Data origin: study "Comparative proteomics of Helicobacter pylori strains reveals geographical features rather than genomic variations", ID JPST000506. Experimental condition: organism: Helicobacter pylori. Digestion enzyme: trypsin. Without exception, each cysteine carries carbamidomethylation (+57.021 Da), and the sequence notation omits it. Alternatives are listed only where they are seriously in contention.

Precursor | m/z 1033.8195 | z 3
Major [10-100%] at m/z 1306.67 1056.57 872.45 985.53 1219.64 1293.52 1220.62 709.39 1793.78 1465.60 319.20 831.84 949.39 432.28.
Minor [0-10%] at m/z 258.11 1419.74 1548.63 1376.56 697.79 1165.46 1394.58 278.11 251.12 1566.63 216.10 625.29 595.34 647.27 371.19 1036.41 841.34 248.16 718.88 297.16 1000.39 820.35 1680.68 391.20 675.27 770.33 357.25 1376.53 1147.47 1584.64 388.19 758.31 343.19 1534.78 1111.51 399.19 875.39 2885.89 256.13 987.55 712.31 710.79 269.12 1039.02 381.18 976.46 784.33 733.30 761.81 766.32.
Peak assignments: {"y2+ +TK": 248.16, "y3+ +A": 319.20, "y4+ +L": 432.28, "y5+ +Y": 595.34, "y6+ +N": 709.39, "y7+ +Y": 872.45, "y8+ +I": 985.53, "y9+ +A": 1056.57, "y10+ +Y": 1219.64, "y11+ +S": 1306.67, "y12+ +I": 1419.74, "b6+": 820.35, "b7+ +E": 949.39, "b8+ +S": 1036.41, "b9+ +E": 1165.46, "b10+ +Q": 1293.52, "b10++": 647.27, "b11+ +T": 1394.58, "b11++": 697.79, "b12+ +A": 1465.60, "b12++": 733.30, "b14+ +TN": 1680.68, "b15+ +I": 1793.78, "b9-H2O+": 1147.47, "b11-H2O+": 1376.56, "b13-H2O+": 1548.63, "b14-H2O++": 831.84, "a2+": 251.12, "internal TN": 216.10, "internal EQ": 258.11, "internal YN": 278.11, "internal TATN": 388.19, "internal IYN": 391.20}
Assignment: FMEQFHESEQTATNISYAIYNYLATK
Confidence in the match: confident, 99%
Close rivals: none in contention
Formula: C140H203N33O45S
Monoisotopic mass: 3098.4332 Da
Mass error: +1.1 ppm
Explained intensity: 83%
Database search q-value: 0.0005
Residues whose order the peaks leave open: F1-H6, T13-N14, T25-K26